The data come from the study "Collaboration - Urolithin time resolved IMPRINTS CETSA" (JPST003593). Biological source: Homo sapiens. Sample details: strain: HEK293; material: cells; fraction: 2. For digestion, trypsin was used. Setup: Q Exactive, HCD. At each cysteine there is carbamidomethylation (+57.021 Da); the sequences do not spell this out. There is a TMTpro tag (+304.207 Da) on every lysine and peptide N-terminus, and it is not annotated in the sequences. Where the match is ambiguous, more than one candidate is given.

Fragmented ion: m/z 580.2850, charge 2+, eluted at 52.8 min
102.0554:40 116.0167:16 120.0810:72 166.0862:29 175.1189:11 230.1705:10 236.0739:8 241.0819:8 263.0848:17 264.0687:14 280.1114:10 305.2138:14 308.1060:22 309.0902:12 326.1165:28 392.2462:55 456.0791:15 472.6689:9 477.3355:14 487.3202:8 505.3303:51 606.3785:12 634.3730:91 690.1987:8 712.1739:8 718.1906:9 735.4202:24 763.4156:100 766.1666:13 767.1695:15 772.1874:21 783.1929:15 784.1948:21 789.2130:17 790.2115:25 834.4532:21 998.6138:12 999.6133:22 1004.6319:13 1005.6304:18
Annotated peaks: 763.4156 = b4, 634.3730 = b3, 120.0810 = imm. F, 392.2462 = b1, 505.3303 = b2, 102.0554 = imm. E, 166.0862 = y1, 326.1165 = y2, 735.4202 = a4, 308.1060 = y2-H2O, 834.4532 = b5, 305.2138 = tag ion, 477.3355 = a2, 606.3785 = a3, 487.3202 = b2-H2O
Candidates:
#1 SIEEACF: confident, 99%
Modified residues: only the fixed ones
Elemental formula: C44[13C]7H79N9[15N]2O17S
Calculated monoisotopic mass: 1158.5552 Da
Explained intensity: 63%
Bond coverage: 6 of 6
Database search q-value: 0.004
Protein: Microtubule-associated protein 1B (MAP1B, P46821)
Organism: Homo sapiens
Measured neutral mass: 1158.555 Da
Peptide ends: one end was not made by the enzyme
Order taken from the database: none